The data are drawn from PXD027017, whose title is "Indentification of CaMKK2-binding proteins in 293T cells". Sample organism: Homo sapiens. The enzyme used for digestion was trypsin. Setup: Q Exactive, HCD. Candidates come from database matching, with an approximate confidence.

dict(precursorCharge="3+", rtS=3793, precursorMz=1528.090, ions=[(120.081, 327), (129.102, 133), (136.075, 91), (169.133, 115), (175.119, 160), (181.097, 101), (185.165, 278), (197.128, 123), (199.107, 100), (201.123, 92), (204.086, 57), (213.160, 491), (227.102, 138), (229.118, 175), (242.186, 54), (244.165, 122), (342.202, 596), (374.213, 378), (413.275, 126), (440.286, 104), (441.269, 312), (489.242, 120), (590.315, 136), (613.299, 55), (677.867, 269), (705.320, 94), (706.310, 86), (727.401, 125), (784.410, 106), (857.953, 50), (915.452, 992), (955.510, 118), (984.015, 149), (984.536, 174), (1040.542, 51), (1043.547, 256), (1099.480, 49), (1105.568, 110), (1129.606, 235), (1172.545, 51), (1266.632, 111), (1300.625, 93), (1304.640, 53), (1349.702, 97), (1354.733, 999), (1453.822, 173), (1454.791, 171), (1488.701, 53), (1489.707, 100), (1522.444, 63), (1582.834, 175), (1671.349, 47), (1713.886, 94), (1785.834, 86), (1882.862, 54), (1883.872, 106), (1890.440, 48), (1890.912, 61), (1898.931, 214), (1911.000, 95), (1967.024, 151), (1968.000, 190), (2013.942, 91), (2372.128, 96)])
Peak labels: 120.081 -> imm(F), 136.075 -> imm(Y), 169.133 -> int PV-CO, 175.119 -> y1, 181.097 -> int PT-H2O, 185.165 -> a2, 197.128 -> int PV, 199.107 -> int PT, 201.123 -> int LS, 213.160 -> b2, 229.118 -> int VE, 242.186 -> int LK, 342.202 -> b3, 374.213 -> y3, 413.275 -> a4, 440.286 -> int PTLK, 441.269 -> b4, 489.242 -> y4, 677.867 -> y12 2+, 705.320 -> y6, 706.310 -> int PNEDHL, 727.401 -> y13 2+, 784.410 -> b7, 915.452 -> y8, 955.510 -> y17 2+, 984.015 -> y18 2+, 1043.547 -> y9, 1105.568 -> y20 2+, 1349.702 -> y24 2+, 1354.733 -> y12, 1489.707 -> b13, 1582.834 -> y14, 1671.349 -> y29 2+, 1713.886 -> y15, 1882.862 -> b16, 1883.872 -> b16 13C, 1890.440 -> y33-NH3 2+, 1898.931 -> y33 2+, 1967.024 -> y18, 2013.942 -> y35 2+
Possible peptides:
* LVEVLDDPNEDHLYMVFELVN(deam)QGPVMEVPTLKPLSEDQAR as its M+2 isotope	55%
* LVEVLDDPNEDHLYMVFELVNQ(deam)GPVMEVPTLKPLSEDQAR as its M+2 isotope	35%
Observed mass: 4581.248 Da (M+2 peak)